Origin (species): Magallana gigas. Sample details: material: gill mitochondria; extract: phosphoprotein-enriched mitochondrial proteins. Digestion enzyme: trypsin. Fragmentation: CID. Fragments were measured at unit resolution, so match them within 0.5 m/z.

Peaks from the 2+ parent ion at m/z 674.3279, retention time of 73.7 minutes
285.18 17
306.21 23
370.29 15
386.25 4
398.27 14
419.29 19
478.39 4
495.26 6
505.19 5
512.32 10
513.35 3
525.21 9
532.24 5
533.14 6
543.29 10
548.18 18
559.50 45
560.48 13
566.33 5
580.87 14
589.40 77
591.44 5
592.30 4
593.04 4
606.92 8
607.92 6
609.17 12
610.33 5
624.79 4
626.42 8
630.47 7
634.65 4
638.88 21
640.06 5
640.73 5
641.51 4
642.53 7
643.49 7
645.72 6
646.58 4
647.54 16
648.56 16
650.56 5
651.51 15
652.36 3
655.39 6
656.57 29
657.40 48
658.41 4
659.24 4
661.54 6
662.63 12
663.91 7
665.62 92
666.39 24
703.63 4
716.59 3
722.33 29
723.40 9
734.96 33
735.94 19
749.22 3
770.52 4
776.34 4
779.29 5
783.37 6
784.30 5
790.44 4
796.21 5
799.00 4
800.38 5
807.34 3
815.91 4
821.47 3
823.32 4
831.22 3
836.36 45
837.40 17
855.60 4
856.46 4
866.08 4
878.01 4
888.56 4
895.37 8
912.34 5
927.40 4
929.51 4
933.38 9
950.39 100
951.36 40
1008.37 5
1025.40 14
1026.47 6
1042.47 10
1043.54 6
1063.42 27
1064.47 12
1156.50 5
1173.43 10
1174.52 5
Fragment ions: y(2) +MR 306.21, y(3) +I 419.29, y(4) +E 548.18, y(5) +C(pam) 722.33, y(6) +N 836.36, y(7) +N 950.39, y(8) +I 1063.42, y(9)²⁺ +N 589.40, b(3) +GLN 285.18, b(4) +I 398.27, b(5) +N 512.32, b(6) +N 626.42, b(7) +C(pam) 800.38, b(8) +E 929.51, b(9) +I 1042.47, b(10) +M 1173.43, y(7)-NH3 933.38, b(5)-NH3 495.26, b(7)-NH3 783.37, b(8)-NH3 912.34, b(9)-NH3 1025.40, b(10)-NH3 1156.50, a(4) 370.29, p-H2O²⁺ 665.62, b(5) iso1 513.35, y(5) iso1 723.40, y(6) iso1 837.40, y(7) iso1 951.36, b(9)-NH3 iso1 1026.47, b(9) iso1 1043.54, y(8) iso1 1064.47, b(10) iso1 1174.52
Putative IDs:
- GLNINNC(pam)EIMR [good, 90%]
PTMs: propionamide on C7
Error: -1.7 ppm
Share of listed intensity explained: 54%
Cleavages seen: 9 of 10
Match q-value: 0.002
Observed mass: 1346.641 Da
Stretches of unproven order: G1-L2